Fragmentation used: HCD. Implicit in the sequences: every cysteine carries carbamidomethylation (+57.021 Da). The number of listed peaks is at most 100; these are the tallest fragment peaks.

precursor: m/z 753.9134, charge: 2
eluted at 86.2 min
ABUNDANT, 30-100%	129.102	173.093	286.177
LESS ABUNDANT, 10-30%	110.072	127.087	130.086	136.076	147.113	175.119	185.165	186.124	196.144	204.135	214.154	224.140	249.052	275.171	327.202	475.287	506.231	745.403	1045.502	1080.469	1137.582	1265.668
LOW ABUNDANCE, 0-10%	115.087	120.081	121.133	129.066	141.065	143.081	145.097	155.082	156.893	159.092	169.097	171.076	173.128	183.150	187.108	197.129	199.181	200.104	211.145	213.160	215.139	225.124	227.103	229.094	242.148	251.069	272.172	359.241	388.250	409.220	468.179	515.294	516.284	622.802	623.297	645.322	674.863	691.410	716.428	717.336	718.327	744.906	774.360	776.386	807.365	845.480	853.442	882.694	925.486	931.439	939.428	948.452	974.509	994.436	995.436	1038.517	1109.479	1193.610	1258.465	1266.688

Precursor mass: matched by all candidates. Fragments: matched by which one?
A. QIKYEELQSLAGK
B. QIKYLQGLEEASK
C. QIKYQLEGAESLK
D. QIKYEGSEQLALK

QIKYEELQSLAGK (A). Count the b and y ions that match: 11 for A, 5 for B, 6 for C and 6 for D.

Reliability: 0.99
Fragment annotation: 129.102 y1-18 | 130.086 y1-17 | 136.076 Y immonium | 147.113 y1 | 186.124 y2-18 | 187.108 y2-17 | 204.135 y2 | 214.154 a2 | 224.140 b2-18 | 225.124 b2-17 | 242.148 b2 | 275.171 y3 | 388.250 y4 | 475.287 y5 | 515.294 b4-18 | 516.284 b4-17 | 645.322 b5-17 | 716.428 y7 | 744.906 precursor-18^2 | 745.403 precursor-17^2 | 774.360 b6-17 | 845.480 y8 | 974.509 y9 | 1137.582 y10 | 1265.668 y11